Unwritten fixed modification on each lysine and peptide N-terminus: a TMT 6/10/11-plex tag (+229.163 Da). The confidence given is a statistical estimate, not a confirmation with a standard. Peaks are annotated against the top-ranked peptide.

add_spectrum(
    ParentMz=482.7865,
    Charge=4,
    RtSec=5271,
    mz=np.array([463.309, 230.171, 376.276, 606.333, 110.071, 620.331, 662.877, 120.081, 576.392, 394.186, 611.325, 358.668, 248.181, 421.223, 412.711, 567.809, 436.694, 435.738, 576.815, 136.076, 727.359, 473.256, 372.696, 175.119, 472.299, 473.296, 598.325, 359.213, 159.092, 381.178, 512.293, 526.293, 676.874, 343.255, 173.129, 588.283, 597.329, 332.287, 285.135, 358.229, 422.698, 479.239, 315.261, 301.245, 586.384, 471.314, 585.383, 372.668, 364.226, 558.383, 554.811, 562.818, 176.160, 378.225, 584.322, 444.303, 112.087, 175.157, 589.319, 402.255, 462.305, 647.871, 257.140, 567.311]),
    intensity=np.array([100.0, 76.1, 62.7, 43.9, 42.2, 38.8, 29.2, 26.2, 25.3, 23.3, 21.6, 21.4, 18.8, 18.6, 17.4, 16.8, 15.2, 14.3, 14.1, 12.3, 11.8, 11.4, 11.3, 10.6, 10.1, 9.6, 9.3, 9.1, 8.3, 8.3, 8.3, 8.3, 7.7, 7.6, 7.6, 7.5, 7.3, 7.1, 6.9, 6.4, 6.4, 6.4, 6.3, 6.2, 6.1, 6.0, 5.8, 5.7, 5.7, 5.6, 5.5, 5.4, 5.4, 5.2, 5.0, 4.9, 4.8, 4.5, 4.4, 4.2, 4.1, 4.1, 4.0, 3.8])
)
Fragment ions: 463.309 = y2+; 230.171 = intact tag; 376.276 = y1+; 620.331 = b9++; 576.392 = y3+; 611.325 = b9-H2O++; 421.223 = b5++; 412.711 = b5-NH3++; 567.809 = b8-H2O++; 576.815 = b8++; 727.359 = b4-NH3+; 473.256 = b2+; 372.696 = b4++; 526.293 = b7++; 676.874 = b10++; 588.283 = b3+; 358.229 = b1+; 558.383 = y3-H2O+; 112.087 = immonium R-NH3
Top candidate: QDDRPPLTSLLSK 0.99
Chemical formula: C79[13C]8H148N20[15N]2O26 | Share of listed intensity explained: 50% | Cleavages seen: 11 of 12 | Precursor neutral mass: 1927.117 Da

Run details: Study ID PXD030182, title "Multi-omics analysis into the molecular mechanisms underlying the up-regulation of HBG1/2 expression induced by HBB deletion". The sample material stems from Homo sapiens. Enzyme used for proteolysis: trypsin. The peptide ions were fragmented by HCD; the mass spectrometer was LTQ Orbitrap.